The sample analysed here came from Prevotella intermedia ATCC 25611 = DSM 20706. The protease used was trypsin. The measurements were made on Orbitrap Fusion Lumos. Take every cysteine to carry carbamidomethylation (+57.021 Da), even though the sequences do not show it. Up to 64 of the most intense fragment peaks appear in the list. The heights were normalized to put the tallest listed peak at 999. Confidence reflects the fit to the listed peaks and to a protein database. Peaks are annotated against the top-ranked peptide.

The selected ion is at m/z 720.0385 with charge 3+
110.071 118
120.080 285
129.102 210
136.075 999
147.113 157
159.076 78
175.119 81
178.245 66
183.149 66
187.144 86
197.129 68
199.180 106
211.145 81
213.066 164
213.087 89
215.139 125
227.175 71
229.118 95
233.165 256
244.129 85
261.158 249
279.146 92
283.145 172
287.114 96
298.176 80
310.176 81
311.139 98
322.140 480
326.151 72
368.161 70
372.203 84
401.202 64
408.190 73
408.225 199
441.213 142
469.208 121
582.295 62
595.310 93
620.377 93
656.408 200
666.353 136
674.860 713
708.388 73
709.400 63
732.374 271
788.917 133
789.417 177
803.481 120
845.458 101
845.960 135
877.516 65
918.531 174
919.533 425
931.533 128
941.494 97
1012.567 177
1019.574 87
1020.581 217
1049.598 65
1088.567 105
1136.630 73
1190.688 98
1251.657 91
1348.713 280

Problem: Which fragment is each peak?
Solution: 147.113 y1+, 261.158 y2+, 408.225 y3+, 620.377 y5+, 877.516 y7+, 1049.598 y9+, 1136.630 y10+, 1251.657 y11+, 1348.713 y12+, 674.860 y12++, 732.374 y13++, 788.917 y14++, 845.458 y15++, 159.076 b2+, 322.140 b3+, 469.208 b4+, 582.295 b5+, 129.102 y1-H2O+, 244.129 y2-NH3+, 931.533 y8-NH3+, 666.353 y12-NH3++, 441.213 a4+, 199.180 internal IL-CO, 213.087 internal DP, 227.175 internal IL, 229.118 internal LD, 283.145 internal YF-CO, 311.139 internal YF, 368.161 internal GYF, 120.080 imm F, 136.075 imm Y, 789.417 y14++ M+1, 845.960 y15++ M+1

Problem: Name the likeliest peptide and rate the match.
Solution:
- TGYFILDPDSTAEKLVFNK (confidence 0.99)